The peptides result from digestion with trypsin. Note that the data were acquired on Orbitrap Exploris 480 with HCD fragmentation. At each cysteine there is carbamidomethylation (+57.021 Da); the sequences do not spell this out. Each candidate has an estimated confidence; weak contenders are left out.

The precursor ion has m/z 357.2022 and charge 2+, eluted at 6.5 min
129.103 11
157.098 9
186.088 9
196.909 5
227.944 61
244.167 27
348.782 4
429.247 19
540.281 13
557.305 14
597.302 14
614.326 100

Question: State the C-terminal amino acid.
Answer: Lysine, i.e. K.

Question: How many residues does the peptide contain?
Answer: It has 7 residues.

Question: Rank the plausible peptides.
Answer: VGQANPK
Certainty: 99%

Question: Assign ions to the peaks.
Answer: {"y6": 614.33, "y2": 244.17, "y4": 429.25, "y6-NH3": 597.30, "y5": 557.31, "y5-NH3": 540.28, "a2": 129.10, "b2": 157.10, "internal GQ": 186.09}

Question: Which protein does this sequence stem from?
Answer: Carbonic anhydrase (Ca1, A0AAX6ST34, Heterocephalus glaber), residues 165 to 171.

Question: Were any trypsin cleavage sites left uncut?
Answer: None were missed.

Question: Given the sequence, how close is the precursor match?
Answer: Calculated m/z: 357.2007; error: +4.3 ppm.

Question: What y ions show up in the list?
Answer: y2, y4, y5 and y6.